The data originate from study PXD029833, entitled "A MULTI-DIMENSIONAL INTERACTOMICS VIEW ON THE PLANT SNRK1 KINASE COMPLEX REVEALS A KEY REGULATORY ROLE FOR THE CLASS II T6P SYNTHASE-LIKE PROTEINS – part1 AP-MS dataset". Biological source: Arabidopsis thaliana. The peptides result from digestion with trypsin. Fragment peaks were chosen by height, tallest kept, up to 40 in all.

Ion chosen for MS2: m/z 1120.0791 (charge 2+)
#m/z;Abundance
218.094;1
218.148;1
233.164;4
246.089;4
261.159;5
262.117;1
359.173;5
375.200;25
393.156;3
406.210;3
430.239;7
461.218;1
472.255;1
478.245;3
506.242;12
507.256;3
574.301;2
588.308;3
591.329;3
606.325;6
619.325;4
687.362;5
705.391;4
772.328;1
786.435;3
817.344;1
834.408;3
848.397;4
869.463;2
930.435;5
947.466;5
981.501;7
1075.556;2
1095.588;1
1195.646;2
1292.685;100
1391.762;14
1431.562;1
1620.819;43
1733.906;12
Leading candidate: LFNMINDVPTIFEVVTGMAK
Conf.: 0.99
Formula: C102H163N23O29S2 | Mass error: +0.4 ppm | Share of listed intensity explained: 90% | Bond coverage: 13 of 19 | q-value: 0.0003 | Observed mass: 2238.144 Da | Order taken from the database: L1-F2, N6-D7, T10-I11, F12-E13, G17-M18, A19-K20
Fragment ions: 218.094 -> int(NM-CO) | 218.148 -> y2 | 233.164 -> a2 | 246.089 -> int(NM) | 261.159 -> b2 | 262.117 -> int(FN) | 359.173 -> int(NMI) | 375.200 -> b3 | 393.156 -> int(FNM) | 406.210 -> y4 | 478.245 -> a4 | 506.242 -> b4 | 507.256 -> y5 | 588.308 -> y6-H2O | 591.329 -> a5 | 606.325 -> y6 | 619.325 -> b5 | 705.391 -> y7 | 848.397 -> b7 | 930.435 -> b8-NH3 | 947.466 -> b8 | 981.501 -> y9 | 1195.646 -> y11 | 1292.685 -> y12 | 1391.762 -> y13 | 1620.819 -> y15 | 1733.906 -> y16